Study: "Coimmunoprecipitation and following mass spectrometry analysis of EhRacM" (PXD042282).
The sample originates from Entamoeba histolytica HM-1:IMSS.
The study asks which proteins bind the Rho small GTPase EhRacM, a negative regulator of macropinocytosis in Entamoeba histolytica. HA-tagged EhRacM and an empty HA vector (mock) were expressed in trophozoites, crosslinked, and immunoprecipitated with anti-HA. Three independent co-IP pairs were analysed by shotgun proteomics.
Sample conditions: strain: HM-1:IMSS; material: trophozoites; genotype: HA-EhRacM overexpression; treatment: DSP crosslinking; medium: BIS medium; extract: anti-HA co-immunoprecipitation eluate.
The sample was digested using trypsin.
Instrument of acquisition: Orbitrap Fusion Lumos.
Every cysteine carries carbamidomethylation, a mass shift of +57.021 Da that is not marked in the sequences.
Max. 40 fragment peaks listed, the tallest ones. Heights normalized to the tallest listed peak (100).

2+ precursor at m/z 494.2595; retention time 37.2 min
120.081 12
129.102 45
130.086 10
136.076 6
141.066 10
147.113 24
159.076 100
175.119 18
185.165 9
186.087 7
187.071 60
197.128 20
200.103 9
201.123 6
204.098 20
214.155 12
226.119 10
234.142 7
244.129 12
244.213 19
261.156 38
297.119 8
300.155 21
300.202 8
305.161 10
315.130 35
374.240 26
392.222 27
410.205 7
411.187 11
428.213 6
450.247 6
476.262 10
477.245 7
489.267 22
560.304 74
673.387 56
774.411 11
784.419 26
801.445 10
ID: DAQIADLNK, 99%
Elemental formula: C41H70N12O16; Theoretical neutral mass: 986.5033 Da; Matched intensity: 75%; Bond coverage: 7 of 8; Species: Entamoeba histolytica; Order taken from the database: D1-A2
Fragment annotation: 129.102 -> y1-H2O | 130.086 -> y1-NH3 | 147.113 -> y1 | 159.076 -> a2 | 187.071 -> b2 | 200.103 -> internal AQ | 244.129 -> y2-NH3 | 261.156 -> y2 | 297.119 -> b3-H2O | 300.155 -> internal IAD | 315.130 -> b3 | 374.240 -> y3 | 392.222 -> y7-H2O++ | 410.205 -> b4-H2O | 411.187 -> b4-NH3 | 428.213 -> b4 | 489.267 -> y4 | 560.304 -> y5 | 673.387 -> y6 | 784.419 -> y7-NH3 | 801.445 -> y7